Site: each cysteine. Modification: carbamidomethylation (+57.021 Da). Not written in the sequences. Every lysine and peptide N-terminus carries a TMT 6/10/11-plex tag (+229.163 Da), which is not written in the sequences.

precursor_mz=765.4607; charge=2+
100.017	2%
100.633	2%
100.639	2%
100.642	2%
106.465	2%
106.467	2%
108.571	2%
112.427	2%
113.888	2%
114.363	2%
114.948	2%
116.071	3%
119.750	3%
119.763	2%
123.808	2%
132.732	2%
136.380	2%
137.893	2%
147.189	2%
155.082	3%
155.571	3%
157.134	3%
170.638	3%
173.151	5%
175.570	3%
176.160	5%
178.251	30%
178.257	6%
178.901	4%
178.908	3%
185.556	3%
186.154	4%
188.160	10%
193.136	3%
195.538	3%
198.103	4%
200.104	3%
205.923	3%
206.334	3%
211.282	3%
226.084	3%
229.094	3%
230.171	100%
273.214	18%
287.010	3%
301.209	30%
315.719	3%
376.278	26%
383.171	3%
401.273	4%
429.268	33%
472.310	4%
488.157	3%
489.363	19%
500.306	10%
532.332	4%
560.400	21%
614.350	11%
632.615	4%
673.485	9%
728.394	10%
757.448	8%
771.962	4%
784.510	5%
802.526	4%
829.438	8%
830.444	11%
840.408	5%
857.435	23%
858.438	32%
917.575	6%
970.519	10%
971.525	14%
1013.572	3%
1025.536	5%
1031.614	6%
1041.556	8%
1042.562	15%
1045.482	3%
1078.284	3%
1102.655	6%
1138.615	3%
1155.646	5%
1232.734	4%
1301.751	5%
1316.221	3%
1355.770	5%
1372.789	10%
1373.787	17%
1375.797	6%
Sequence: AQANNEIALK
Conf.: very high
Modified residues: only the fixed ones
Monoisotopic mass: 1528.8979 Da
Bond coverage: 9 of 9
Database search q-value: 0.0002
Source protein: Transposase (Dhaf_1171, B8G115)
Measured neutral mass: 1528.907 Da
Residues whose order the peaks leave open: none
Peaks accounted for: 230.171 = cleaved tag; 273.214 = a1; 301.209 = b1; 376.278 = y1; 401.273 = a2; 429.268 = b2; 472.310 = a3; 489.363 = y2; 500.306 = b3; 560.400 = y3; 614.350 = b4; 673.485 = y4; 728.394 = b5; 784.510 = y5-H2O; 802.526 = y5; 829.438 = a6; 840.408 = b6-NH3; 857.435 = b6; 970.519 = b7; 1041.556 = b8

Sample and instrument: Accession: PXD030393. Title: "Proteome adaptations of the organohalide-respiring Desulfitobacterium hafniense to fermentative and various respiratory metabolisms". Biological source: Desulfitobacterium hafniense DCB-2. Experimental condition: strain: DCB-2; material: cells; extract: OFF-Gel peptide fraction; fraction: 07. Digested with trypsin. Instrument used: Orbitrap Fusion Lumos. Fragmentation used: HCD.